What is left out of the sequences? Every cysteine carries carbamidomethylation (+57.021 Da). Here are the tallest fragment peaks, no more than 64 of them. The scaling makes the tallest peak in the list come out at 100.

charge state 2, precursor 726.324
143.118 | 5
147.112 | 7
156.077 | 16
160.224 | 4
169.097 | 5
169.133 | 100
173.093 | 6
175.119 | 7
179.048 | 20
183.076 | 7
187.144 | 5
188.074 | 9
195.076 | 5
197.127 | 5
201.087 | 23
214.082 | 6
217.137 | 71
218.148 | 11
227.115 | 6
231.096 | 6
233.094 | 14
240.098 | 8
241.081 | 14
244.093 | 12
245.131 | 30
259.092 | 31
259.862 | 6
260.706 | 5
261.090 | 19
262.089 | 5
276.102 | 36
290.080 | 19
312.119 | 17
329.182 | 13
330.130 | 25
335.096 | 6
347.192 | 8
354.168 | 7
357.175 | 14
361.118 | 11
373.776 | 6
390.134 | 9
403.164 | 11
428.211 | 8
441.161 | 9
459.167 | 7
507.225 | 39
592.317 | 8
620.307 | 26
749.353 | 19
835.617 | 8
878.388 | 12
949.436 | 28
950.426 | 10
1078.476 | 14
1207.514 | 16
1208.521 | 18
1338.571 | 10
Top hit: IMEEAEELCEAK (99%)
Monoisotopic mass: 1450.6320 Da; Matched intensity: 45%; Bond coverage: 11 of 11; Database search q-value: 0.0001; Order not fixed by the main ion series: none
Fragment matches: 147.11: y1 | 218.15: y2 | 347.19: y3 | 507.23: y4 | 620.31: y5 | 749.35: y6 | 878.39: y7 | 949.44: y8 | 1078.48: y9 | 1207.51: y10 | 1338.57: y11 | 245.13: b2 | 329.18: y3-H2O | 217.14: a2 | 312.12: internal EEA-H2O | 330.13: internal EEA | 361.12: internal CEA | 390.13: internal MEE | 403.16: internal ELC | 1208.52: y10 M+1

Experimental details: The sample derives from Madurella mycetomatis. Recorded for this sample: strain: MM55; material: mycelia; treatment: iron limitation; time: 7 days; medium: iron-deplete yeast nitrogen base with glucose and glutamine, pH 6.5; extract: SDS lysate, FASP tryptic digest. Digestion of the proteins employed trypsin. Instrument = Q Exactive; fragmentation = HCD.